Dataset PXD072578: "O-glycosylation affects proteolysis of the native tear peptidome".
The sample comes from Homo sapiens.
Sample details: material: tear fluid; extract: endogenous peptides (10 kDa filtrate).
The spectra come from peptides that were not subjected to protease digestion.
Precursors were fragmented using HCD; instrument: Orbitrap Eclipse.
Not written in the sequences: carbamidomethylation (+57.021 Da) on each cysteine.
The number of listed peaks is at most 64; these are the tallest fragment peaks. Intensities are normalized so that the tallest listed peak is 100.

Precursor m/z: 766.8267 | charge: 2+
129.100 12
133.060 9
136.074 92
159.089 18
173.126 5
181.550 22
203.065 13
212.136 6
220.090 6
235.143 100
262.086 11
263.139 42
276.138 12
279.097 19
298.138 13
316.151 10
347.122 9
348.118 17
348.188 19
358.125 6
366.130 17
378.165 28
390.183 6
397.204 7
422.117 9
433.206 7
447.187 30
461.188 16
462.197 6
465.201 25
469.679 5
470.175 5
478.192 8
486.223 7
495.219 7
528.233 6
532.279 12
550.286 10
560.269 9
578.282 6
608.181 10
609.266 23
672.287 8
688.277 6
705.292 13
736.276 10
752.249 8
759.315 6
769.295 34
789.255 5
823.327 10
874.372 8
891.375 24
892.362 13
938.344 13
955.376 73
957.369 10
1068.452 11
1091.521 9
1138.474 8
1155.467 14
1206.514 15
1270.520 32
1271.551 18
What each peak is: y(1) +N 133.060; y(2) +S 220.090; y(3) +K 348.188; y(4) +M[Oxidation] 495.219; y(5) +N 609.266; y(6) +C 769.295; y(7) +W 955.376; y(7)^2 478.192; y(8) +I 1068.452; y(10) +DS 1270.520; b(2) +VY 263.139; b(3) +D 378.165; b(4) +S 465.201; b(5) +I 578.282; y(2)-17 203.065; y(7)-64 891.375; y(7)-17 938.344; y(7)-17^2 469.679; y(9)-17 1138.474; y(10)-64 1206.514; b(4)-18 447.187; b(5)-18 560.269; a(2) 235.143; a(5) 550.286; NM[Oxidation] internal 262.086; M[Oxidation]K internal 276.138; YD internal 279.097; DSI-18 internal 298.138; DSI internal 316.151; YDS-18 internal 348.118; YDS internal 366.130; NM[Oxidation]K internal 390.183; CNM[Oxidation] internal 422.117; immonium Y 136.074; immonium W 159.089
Top hit: VYDSIWCNM[Oxidation]KSN
Confidence: 99%
Could also be: -
Elemental formula: C65H97N17O22S2
Calculated monoisotopic mass: 1531.6436 Da
Intensity explained: 74%
Cleavages seen: 10 of 11
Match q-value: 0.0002
Protein's organism: Homo sapiens
Precursor neutral mass: 1531.639 Da
Stretches of unproven order: V1-Y2